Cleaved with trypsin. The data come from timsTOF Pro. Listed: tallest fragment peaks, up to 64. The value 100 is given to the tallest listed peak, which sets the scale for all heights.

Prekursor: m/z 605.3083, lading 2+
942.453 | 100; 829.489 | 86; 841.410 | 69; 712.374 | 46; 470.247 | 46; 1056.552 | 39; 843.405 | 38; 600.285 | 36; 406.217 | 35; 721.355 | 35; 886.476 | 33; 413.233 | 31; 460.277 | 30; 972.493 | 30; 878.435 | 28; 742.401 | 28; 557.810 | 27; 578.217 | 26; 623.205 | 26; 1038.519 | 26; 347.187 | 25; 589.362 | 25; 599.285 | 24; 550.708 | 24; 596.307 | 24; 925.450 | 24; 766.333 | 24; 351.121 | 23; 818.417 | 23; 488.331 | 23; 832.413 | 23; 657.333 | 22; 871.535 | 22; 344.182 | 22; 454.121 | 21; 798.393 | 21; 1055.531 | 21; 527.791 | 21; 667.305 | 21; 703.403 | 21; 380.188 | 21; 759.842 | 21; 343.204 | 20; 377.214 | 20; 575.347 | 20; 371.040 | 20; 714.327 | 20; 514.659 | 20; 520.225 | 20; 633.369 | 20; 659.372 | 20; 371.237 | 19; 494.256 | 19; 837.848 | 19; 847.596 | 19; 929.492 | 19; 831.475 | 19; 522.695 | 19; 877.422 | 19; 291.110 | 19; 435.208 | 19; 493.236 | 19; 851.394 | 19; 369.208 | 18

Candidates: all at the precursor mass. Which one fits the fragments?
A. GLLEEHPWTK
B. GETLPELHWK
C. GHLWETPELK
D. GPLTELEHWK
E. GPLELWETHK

D, that is, GPLTELEHWK. Matches (b and y ions) = 1 for A, 2 for B, 1 for C, 7 for D and 2 for E.

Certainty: very strong, 99%
What each peak is: {"y7": 942.453, "y6": 841.410, "y5": 712.374, "y3": 470.247, "y8-NH3": 1038.519, "y4": 599.285, "precursor-H2O²⁺": 596.307, "y8": 1055.531, "int(LEH)": 380.188, "b8": 877.422, "b4": 369.208}